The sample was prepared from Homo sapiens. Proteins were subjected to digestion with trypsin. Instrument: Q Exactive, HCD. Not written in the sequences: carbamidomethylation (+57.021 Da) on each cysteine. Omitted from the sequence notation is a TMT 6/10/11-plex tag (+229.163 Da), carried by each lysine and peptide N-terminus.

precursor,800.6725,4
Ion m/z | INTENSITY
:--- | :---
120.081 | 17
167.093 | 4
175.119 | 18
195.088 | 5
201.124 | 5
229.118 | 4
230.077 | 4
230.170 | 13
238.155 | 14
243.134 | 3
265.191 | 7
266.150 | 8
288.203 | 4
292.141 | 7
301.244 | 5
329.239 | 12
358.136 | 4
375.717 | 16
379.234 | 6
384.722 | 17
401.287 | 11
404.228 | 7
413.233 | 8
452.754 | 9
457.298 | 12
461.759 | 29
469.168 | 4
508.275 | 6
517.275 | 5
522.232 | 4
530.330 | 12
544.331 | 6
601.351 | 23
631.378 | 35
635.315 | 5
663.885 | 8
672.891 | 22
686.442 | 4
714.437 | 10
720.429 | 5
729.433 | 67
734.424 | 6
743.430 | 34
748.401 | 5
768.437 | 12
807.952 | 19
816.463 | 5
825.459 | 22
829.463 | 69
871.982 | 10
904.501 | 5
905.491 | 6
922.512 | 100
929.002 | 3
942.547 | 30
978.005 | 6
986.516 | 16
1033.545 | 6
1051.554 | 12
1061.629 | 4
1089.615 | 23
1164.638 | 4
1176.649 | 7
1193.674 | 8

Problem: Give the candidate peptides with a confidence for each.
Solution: VQSGLDLFSM[Oxidation]LLEQNDLEPGHTELLR, probability 90%

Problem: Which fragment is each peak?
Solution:
ion	m/z
imm. F	120.081
GH-CO internal	167.093
y1	175.119
GH internal	195.088
LD-CO internal	201.124
LD internal	229.118
ND internal	230.077
whole tag	230.170
LE internal	243.134
y2	288.203
PGH internal	292.141
a1	301.244
b1	329.239
QND internal	358.136
y6-H2O++	375.717
y6++	384.722
y3	401.287
y7-H2O++	404.228
y7++	413.233
y8-H2O++	452.754
b2	457.298
y8++	461.759
y9-H2O++	517.275
PGHTE internal	522.232
y4	530.330
b3	544.331
b4	601.351
y5	631.378
PGHTEL internal	635.315
a5	686.442
b5	714.437
y6	768.437
y7	825.459
b6	829.463
y8-H2O	904.501
y8-NH3	905.491
y8	922.512
b7	942.547
y9-H2O	1033.545
y9	1051.554
b8	1089.615
y10	1164.638
b9	1176.649

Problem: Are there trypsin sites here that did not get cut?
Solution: No.

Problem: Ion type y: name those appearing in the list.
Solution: y1, y2, y3, y4, y5, y6, y7, y8, y9 and y10.

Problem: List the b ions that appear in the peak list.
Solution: b1, b2, b3, b4, b5, b6, b7, b8 and b9.